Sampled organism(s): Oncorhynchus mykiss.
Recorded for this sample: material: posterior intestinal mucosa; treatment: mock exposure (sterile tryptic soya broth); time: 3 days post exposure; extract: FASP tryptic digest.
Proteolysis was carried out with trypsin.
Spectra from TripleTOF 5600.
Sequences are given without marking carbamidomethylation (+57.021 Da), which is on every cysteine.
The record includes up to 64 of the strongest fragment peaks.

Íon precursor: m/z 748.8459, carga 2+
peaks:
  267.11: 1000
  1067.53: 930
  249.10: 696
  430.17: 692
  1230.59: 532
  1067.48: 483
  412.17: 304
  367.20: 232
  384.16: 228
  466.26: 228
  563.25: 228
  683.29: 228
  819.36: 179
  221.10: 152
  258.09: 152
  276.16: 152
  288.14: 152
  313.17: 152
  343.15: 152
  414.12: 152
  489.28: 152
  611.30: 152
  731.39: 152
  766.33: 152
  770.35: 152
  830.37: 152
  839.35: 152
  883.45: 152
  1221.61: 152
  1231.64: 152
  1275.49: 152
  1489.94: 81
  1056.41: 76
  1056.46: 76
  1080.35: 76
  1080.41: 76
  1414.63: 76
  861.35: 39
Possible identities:
  EHYPSGVCTVYGK 0.90
PTMs: only the fixed ones
Molecular formula: C66H97N17O21S
Theoretical neutral mass: 1495.6766 Da
Mass error: +0.5 ppm
Intensity explained: 43%
Backbone bonds with an ion: 5 of 12
Neutral mass: 1495.677 Da
Order taken from the database: E1-H2, P4-S5, G6-V7, C8-V10, Y11-K13
What each peak is: b2 at 267.11; y3 at 367.20; b3-18 at 412.17; b3 at 430.17; b7 at 770.35; y8 at 883.45; y10 at 1067.53; y11 at 1230.59